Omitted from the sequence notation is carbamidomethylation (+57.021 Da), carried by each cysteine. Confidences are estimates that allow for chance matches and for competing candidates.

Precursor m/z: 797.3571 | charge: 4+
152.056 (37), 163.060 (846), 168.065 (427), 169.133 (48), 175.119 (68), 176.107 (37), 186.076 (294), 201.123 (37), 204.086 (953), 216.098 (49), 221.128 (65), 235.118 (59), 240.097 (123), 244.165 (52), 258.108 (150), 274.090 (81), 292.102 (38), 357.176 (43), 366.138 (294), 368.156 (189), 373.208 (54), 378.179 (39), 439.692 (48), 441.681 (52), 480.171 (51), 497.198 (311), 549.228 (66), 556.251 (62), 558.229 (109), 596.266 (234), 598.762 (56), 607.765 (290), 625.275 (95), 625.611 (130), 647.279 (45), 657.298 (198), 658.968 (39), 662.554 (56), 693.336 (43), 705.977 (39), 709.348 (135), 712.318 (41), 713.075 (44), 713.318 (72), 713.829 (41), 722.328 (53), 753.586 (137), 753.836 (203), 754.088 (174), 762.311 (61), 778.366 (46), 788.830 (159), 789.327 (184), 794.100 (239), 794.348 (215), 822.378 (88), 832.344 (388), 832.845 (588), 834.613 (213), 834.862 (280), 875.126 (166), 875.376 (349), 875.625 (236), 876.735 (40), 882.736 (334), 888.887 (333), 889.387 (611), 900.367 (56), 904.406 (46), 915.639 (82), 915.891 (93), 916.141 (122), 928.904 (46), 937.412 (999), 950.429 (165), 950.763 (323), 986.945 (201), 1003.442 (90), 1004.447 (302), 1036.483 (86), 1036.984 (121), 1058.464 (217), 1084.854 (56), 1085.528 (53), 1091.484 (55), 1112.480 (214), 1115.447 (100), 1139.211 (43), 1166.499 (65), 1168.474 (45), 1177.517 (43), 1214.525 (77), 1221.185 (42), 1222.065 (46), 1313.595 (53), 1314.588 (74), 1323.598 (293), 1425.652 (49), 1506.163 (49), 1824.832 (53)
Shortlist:
1) HPYTGPSCSQVVPVCRPNPCQNGATCSR - 0.90
PTMs: only the fixed ones | Precursor mass error: -0.6 ppm | Intensity explained: 30% | Backbone bonds with an ion: 8 of 27 | Precursor neutral mass: 3185.399 Da | Order not shown by the fragments: H1-P2, Y3-G5, P6-C8, S9-Q10, V14-S27
Peak assignments:
y16^2 937.412
y15^2 M+1 889.387
y8-H2O 875.376
y15^2 888.887
b24-H2O^2 1323.598
b11^2 607.765
y17^2 986.945
b12^2 657.298
y16^3 M+1 625.611
y18^2 M+1 1036.984
b10^2 558.229
b10 1115.447
y16^3 625.275
y18^2 1036.483
b11 1214.525
b12 M+1 1314.588
y1 175.119
b10-H2O^2 549.228
b5 556.251
b2 235.118
b8 900.367
b11-H2O^2 598.762
b7-H2O 722.328
b12 1313.595
b8-H2O^2 441.681
y16-NH3^2 928.904

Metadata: The peptides come from proteins digested with trypsin. The experiment used HCD for fragmentation.